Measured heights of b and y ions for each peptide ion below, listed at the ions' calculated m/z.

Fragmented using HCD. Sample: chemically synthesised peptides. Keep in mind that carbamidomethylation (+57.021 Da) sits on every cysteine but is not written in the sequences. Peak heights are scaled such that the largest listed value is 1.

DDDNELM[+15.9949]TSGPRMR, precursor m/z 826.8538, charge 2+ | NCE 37
175.119 0.562 = y1; 231.061 0.344 = b2; 306.159 0.031 = y2; 346.088 0.406 = b3; 460.131 0.344 = b4
532.771 0.156 = y9++; 589.174 1.000 = b5; 616.335 0.031 = y5; 654.313 0.406 = y11++; 702.258 0.156 = b6
711.827 0.188 = y12++; 769.340 0.188 = y13++; 804.414 0.094 = y7; 951.450 0.031 = y8

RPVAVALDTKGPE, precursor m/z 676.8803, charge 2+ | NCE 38
148.060 0.290 = y1; 245.113 1.000 = y2; 254.161 0.030 = b2; 297.690 0.030 = b6++; 302.135 0.480 = y3
353.230 0.030 = b3; 411.745 0.020 = b8++; 424.267 0.050 = b4; 430.230 0.120 = y4; 523.335 0.090 = b5
531.277 0.070 = y5; 554.827 0.130 = b11++; 594.372 0.150 = b6; 603.354 0.020 = b12++; 707.456 0.110 = b7
822.483 0.680 = b8; 923.531 0.160 = b9; 1051.626 0.220 = b10; 1108.647 0.120 = b11

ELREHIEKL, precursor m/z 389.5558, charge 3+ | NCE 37
132.102 0.300 = y1; 243.134 0.120 = b2; 260.197 0.340 = y2; 333.172 0.300 = b5++; 389.239 0.130 = y3
389.714 0.090 = b6++; 399.235 0.360 = b3; 454.235 0.050 = b7++; 462.767 0.030 = y7++; 502.324 0.020 = y4
518.283 0.040 = b8++; 528.278 0.270 = b4; 665.337 1.000 = b5; 778.421 0.100 = b6; 907.463 0.070 = b7